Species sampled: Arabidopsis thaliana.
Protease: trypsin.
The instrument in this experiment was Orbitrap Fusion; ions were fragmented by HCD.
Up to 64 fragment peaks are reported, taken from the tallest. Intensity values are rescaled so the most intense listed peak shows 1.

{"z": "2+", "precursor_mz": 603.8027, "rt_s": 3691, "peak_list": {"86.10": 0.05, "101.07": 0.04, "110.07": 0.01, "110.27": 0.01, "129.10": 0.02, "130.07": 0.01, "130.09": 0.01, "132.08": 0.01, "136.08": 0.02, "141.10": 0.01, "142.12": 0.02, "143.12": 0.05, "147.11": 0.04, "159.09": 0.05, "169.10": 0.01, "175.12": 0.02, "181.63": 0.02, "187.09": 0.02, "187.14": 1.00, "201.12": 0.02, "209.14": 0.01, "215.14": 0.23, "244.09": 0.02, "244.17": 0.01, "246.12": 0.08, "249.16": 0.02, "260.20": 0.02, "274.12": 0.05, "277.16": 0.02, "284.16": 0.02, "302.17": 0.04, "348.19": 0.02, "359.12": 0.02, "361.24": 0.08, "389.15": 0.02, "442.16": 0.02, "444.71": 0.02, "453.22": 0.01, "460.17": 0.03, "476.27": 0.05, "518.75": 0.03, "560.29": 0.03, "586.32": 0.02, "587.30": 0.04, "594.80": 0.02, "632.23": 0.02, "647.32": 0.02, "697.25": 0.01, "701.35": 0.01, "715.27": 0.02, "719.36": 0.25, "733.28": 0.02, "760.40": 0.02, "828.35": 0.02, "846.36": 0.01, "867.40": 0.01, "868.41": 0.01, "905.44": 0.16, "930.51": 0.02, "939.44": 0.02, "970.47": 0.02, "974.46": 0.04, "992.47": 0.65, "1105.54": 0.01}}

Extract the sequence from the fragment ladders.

Neutral precursor mass: 1205.591 Da, from m/z 603.8027 at charge 2+.

From a start of water plus a proton (19.018), the y ions read from the C-terminal end:
y1 147.11: +128.09 = K
y2 260.20: +113.09 = L/I
y3 361.24: +101.04 = T
y4 476.27: +115.03 = D
y6 719.36: +243.09 = a gap that fits D + Q, or E + N, or G + W (order open)
y7 905.44: +186.08 = W
y8 992.47: +87.03 = S
y9 1105.54: +113.07 = L/I
Remainder from the last y ion to MH+: 101.06 = T

Stepping through the b ions from the N-terminus, beginning from a proton (1.007):
b2 215.14: +214.13 = a gap that fits L/I + T (order open)
b3 302.17: +87.03 = S
b ion 846.36: +544.19 = a gap that this step does not resolve
MH+ less water exceeds the last b ion by 342.23, corresponding to a gap that this step does not resolve

Partial sequence: TLSW<243.09>DTLK. Read L as L or I.

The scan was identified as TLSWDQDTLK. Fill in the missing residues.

DQ accounts for the 243.09 gap (calc. 243.086).
Its calculated mass is 1205.593 Da, and the precursor gives 1205.591.

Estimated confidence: 0.99
Marked peaks: 86.10 Imm-L/I, 101.07 Imm-Q, 129.10 y1-H2O, 130.09 y1-NH3, 147.11 y1, 159.09 Imm-W, 187.14 a2, 201.12 internal-LS, 215.14 b2, 244.09 internal-DQ, 246.12 internal-SW-CO, 260.20 y2, 274.12 internal-SW, 284.16 b3-H2O, 302.17 b3, 359.12 internal-DQD, 361.24 y3, 389.15 internal-SWD, 444.71 y7-NH3^2, 453.22 y7^2, 460.17 internal-DQDT, 476.27 y4, 586.32 y5-H2O, 587.30 y5-NH3, 594.80 p-H2O^2, 701.35 y6-H2O, 719.36 y6, 828.35 b7-H2O, 846.36 b7, 905.44 y7, 974.46 y8-H2O, 992.47 y8, 1105.54 y9